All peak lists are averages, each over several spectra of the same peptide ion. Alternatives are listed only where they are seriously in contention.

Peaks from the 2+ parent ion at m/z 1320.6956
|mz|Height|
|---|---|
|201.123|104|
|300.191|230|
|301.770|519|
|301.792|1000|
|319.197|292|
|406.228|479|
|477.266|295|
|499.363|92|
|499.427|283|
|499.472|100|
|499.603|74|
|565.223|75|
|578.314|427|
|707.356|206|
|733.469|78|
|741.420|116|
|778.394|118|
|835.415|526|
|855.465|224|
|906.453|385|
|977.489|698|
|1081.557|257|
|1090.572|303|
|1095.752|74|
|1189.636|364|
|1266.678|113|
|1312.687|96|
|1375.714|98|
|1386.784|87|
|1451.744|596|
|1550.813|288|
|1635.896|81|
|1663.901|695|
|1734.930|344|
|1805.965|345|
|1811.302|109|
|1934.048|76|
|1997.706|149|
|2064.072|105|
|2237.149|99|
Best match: SLVVADRNPEAIADVIAAGAETASTAK, probability 99%
Calculated mass: 2639.3766 Da
Intensity explained: 71%
Backbone bonds with an ion: 17 of 26
From protein: 2-hydroxy-3-oxopropionate reductase (garR, P0ABQ2)
Protein's organism: Escherichia coli
Assigned peaks:
- b2, 201.12
- b3, 300.19
- y3, 319.20
- y4, 406.23
- y5, 477.27
- y6, 578.31
- y7, 707.36
- b7, 741.42
- y8, 778.39
- y9, 835.42
- b8, 855.47
- y10, 906.45
- y11, 977.49
- b10, 1081.56
- y12, 1090.57
- y13, 1189.64
- y15, 1375.71
- b14, 1451.74
- b15, 1550.81
- a16, 1635.90
- b16, 1663.90
- b17, 1734.93
- b18, 1805.97
- b20, 1934.05

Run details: The sample is from Escherichia coli. The technique used to fragment the peptides was HCD.